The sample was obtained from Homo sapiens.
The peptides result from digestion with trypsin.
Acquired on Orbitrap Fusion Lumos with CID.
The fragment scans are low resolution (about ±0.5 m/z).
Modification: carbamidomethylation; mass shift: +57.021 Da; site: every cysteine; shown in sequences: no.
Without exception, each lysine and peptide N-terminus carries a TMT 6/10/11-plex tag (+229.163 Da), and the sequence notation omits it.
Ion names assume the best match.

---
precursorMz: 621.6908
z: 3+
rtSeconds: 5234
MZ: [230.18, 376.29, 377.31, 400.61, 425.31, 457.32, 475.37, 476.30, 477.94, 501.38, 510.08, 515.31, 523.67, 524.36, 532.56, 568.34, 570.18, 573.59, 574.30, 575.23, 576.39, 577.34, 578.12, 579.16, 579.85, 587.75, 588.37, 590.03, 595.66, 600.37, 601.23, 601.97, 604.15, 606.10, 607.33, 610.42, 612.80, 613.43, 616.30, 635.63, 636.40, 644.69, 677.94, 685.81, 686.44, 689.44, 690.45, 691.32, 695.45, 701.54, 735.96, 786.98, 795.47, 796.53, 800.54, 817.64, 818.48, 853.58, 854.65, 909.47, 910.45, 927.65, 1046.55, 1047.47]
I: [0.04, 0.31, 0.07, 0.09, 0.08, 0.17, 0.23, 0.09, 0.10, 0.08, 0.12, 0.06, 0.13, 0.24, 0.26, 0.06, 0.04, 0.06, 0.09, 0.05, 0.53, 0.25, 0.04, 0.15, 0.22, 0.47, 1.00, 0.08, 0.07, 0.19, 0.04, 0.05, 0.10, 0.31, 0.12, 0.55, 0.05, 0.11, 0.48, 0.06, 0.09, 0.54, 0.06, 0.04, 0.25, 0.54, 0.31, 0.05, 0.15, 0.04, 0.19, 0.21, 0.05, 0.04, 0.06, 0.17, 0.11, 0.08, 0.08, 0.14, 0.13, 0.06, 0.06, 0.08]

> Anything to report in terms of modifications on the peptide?
None.

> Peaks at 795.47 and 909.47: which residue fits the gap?
The spacing of 114.00 matches asparagine (N), whose residue mass is 114.04.

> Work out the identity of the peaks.
376.29 [y1 +K], 475.37 [y2 +V], 576.39 [y3 +T], 689.44 [y4 +L], 817.64 [y5 +Q], 477.94 [y6^2+ +H], 795.47 [b5], 909.47 [b6 +N], 1046.55 [b7 +H], 523.67 [b7^2+], 587.75 [b8^2+ +Q], 644.69 [b9^2+ +L], 457.32 [y2-H2O], 800.54 [y5-NH3], 377.31 [y1 iso1], 476.30 [y2 iso1], 577.34 [y3 iso1], 690.45 [y4 iso1], 818.48 [y5 iso1]

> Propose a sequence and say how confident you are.
YMLGTNHQLTVK (confidence 99%)

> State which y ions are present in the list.
y1, y2, y3, y4, y5 and y6.

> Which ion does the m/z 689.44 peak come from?
mz=689.44; ion=y4; description=the last 4 residues (LTVK), charge 1+

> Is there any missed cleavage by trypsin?
None.